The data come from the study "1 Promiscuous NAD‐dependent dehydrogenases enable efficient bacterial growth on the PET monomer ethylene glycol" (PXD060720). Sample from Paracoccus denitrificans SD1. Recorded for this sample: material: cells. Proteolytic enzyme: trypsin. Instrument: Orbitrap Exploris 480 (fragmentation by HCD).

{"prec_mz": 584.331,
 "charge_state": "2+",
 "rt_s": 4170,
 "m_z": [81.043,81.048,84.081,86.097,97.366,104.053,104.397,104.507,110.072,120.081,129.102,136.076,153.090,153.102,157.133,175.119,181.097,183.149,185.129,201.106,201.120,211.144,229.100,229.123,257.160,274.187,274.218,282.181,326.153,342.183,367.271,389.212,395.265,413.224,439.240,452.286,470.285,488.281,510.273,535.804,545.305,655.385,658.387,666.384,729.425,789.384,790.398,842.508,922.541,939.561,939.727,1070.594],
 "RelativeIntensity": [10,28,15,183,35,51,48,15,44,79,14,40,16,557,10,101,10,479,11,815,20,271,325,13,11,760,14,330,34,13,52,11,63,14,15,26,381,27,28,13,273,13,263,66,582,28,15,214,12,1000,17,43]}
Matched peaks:
86.097 immonium L/I
104.053 immonium M
157.133 internal-LA-CO
175.119 y(1)
183.149 internal-PL-CO
185.129 internal-LA
201.106 a(2)
211.144 internal-PL
229.100 b(2)
257.160 y(2)-NH3
274.187 y(2)
282.181 internal-PLA
326.153 b(3)
342.183 internal-MPL
389.212 y(3)
395.265 internal-PLAL
413.224 internal-MPLA
439.240 b(4)
452.286 internal-PLALG
470.285 y(9)++
488.281 y(4)
510.273 b(5)
535.804 y(10)++
545.305 y(5)
658.387 y(6)
729.425 y(7)
842.508 y(8)
922.541 y(9)-NH3
939.561 y(9)
1070.594 y(10)
Peptide matches:
- PMPLALGVDVR - high, 99%
PTMs: none
Source protein: Nucleotide-binding protein Pden_2850 (Pden_2850, A1B5Z0)
Location: 62-72
Species: Paracoccus denitrificans